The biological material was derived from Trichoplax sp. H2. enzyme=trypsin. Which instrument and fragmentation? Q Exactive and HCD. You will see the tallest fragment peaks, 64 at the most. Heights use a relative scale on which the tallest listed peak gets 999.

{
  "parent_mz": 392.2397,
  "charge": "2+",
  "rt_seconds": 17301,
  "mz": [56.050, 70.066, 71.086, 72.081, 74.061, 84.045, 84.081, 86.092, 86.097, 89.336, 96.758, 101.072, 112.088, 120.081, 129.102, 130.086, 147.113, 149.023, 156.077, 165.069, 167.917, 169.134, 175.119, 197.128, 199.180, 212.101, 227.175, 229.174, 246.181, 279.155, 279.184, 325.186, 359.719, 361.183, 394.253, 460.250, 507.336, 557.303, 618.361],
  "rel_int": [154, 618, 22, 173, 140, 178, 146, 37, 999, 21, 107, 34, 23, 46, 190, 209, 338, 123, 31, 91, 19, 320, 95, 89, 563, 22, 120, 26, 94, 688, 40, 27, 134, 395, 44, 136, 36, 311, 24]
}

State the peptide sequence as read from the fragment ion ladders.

Precursor (2+) at m/z 392.2397: neutral mass 782.465 Da.

y ladder from the C-terminus, baseline water + proton = 19.018:
y1 175.119: +156.101 = R
y? 361.183: +186.064 = tentatively W, or A + D, or E + G, order unknown
y? 460.250: +99.067 = V
y? 557.303: +97.053 = P
Beyond the last y ion, up to the whole peptide (MH+): 226.17 = a mass that would fit L/I + L/I

Sequence with mass gaps: [gap 226.17]PV[gap 186.064]R.

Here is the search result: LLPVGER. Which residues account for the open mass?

LL weighs 226.168, for the gap of 226.17.
GE weighs 186.064, for the gap of 186.064.
Its calculated mass is 782.465 Da, and the precursor gives 782.465.

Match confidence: 90%
Peak identities: 70.066 immonium P, 72.081 immonium V, 84.045 immonium E-H2O, 86.097 immonium L/I, 112.088 immonium R-NH3, 169.134 internal-PV-CO, 175.119 y1, 197.128 internal-PV, 199.180 a2, 227.175 b2, 279.155 y5++, 361.183 y3, 460.250 y4, 557.303 y5